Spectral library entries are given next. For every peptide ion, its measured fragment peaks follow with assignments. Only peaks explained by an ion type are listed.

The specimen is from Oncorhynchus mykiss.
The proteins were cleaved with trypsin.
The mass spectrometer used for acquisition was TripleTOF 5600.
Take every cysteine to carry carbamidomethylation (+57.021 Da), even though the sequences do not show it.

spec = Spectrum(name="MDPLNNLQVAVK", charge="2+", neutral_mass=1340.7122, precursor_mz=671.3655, mz=[211.143, 213.086, 246.183, 317.224, 325.184, 326.172, 344.129, 416.285, 439.231, 470.234, 539.823, 544.338, 657.424, 680.375, 771.465, 885.515, 998.594, 1078.608, 1095.658, 1195.606, 1210.696], y=[13, 4, 7, 14, 13, 7, 12, 16, 9, 7, 10, 12, 12, 16, 14, 100, 23, 4, 80, 3, 4], assignment=["internal-PL", "internal-DP", "y2", "y3", "internal-PLN", "internal-DPL", "b3", "y4", "internal-PLNN", "internal-NNLQ", "y10-NH3²⁺", "y5", "y6", "internal-PLNNLQ", "y7", "y8", "y9", "y10-NH3", "y10", "b11", "y11"])
Probability: 99%

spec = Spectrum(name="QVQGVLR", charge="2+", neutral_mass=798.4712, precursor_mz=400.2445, mz=[210.124, 211.107, 213.161, 228.135, 271.177, 288.205, 338.187, 339.168, 391.242, 444.296, 495.261, 555.329, 572.356, 671.426], y=[9, 3, 5, 7, 10, 28, 14, 26, 93, 100, 7, 38, 94, 12], assignment=["b2-H2O", "b2-NH3", "internal-VL", "b2", "y2-NH3", "y2", "b3-H2O", "b3-NH3", "p-H2O²⁺", "y4", "b5-NH3", "y5-NH3", "y5", "y6"])
Probability: 98%

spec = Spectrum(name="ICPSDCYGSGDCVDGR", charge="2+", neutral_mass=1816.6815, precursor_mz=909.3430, mz=[232.142, 274.124, 606.262, 721.302, 764.265, 922.370, 1085.450, 1245.440, 1447.526, 1544.567], y=[70, 42, 56, 28, 28, 100, 98, 42, 32, 33], assignment=["y2", "b2", "y5", "y6", "y14-NH3²⁺", "y9", "y10", "y11", "y13", "y14"])
Probability: 99%

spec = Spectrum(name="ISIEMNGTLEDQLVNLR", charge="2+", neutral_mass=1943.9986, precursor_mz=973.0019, mz=[201.127, 225.124, 243.133, 296.194, 314.206, 330.169, 402.246, 443.246, 501.306, 556.278, 725.445, 742.469, 743.381, 857.486, 986.531, 1099.625, 1200.647, 1257.690, 1371.744], y=[37, 16, 31, 31, 21, 47, 16, 21, 21, 16, 21, 68, 11, 84, 100, 63, 26, 85, 68], assignment=["b2", "internal-IE-H2O", "internal-IE", "b3-H2O", "b3", "internal-SIE", "y3", "b4", "y4", "b5-H2O", "y6-NH3", "y6", "y13-NH3²⁺", "y7", "y8", "y9", "y10", "y11", "y12"])
Probability: 99%

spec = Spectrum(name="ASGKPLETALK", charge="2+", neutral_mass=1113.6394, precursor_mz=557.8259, mz=[260.198, 273.154, 326.177, 344.197, 386.240, 441.233, 512.273, 561.314, 674.402, 753.444, 771.461, 784.406, 855.456, 899.568, 956.564, 968.540, 1043.619, 1114.644], y=[6, 3, 10, 3, 3, 6, 13, 4, 7, 4, 100, 3, 12, 2, 7, 4, 3, 84], assignment=["y2", "internal-SGK", "b4-H2O", "b4", "y7²⁺", "internal-PLET", "internal-PLETA", "y5", "y6", "y7-H2O", "y7", "b8", "b9", "y8", "y9", "b10", "y10", "p"])
Probability: 99%

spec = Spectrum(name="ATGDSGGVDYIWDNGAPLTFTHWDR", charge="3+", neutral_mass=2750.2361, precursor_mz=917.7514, mz=[212.105, 230.077, 251.104, 272.126, 279.097, 296.150, 312.190, 324.147, 329.148, 414.156, 432.169, 476.224, 586.798, 613.284, 697.305, 714.330, 760.300, 861.401, 923.375, 962.447, 1075.544, 1154.581, 1155.557, 1172.584, 1300.654, 1397.661, 1414.672], y=[5, 4, 7, 5, 7, 3, 4, 3, 6, 4, 3, 13, 7, 10, 3, 15, 3, 22, 4, 26, 4, 6, 10, 100, 14, 4, 23], assignment=["b3-H2O", "internal-DN", "internal-DY-CO", "internal-GVD", "internal-DY", "internal-HW-CO", "internal-PLT", "internal-HW", "internal-GGVD", "b5-H2O", "b5", "y3", "y9²⁺", "y4", "y5-NH3", "y5", "b9", "y6", "b10", "y7", "y8", "y9-H2O", "y9-NH3", "y9", "y11", "y12-NH3", "y12"])
Probability: 99%